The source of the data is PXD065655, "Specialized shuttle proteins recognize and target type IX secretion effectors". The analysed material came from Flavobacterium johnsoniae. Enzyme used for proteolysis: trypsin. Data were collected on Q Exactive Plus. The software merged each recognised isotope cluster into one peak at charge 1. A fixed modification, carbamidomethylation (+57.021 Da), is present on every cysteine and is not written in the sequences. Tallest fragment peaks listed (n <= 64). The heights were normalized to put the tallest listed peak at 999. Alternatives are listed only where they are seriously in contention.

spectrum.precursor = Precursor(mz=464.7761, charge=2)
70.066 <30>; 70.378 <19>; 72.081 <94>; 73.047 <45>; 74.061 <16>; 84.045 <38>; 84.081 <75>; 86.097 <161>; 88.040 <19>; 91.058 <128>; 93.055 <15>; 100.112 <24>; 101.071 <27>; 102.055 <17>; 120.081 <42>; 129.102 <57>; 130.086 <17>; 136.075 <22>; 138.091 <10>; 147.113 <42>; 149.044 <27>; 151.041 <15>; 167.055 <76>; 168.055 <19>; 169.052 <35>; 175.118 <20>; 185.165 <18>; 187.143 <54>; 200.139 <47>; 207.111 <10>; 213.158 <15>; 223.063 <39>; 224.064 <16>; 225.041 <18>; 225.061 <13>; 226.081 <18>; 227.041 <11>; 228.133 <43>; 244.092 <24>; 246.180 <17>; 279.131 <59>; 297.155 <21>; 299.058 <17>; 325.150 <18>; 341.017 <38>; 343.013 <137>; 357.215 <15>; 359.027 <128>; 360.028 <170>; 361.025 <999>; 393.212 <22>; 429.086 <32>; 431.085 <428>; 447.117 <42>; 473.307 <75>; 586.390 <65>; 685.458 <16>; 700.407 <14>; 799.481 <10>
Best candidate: ENVIVQVK
Assignment confidence: very high, 99%
Modified residues: none | Formula: C41H73N11O13 | Calculated monoisotopic mass: 927.5389 Da | Mass error: -1.4 ppm
Ions assigned: y1 147.113, y2 246.180, y4 473.307, y5 586.390, y6 685.458, b2 244.092, y1-H2O 129.102, y1-NH3 130.086, y3-NH3 357.215, b2-H2O 226.081, b3-H2O 325.150, a1 102.055, imm V 72.081, imm E-H2O 84.045, imm K-NH3 84.081, imm L/I 86.097, imm Q 101.071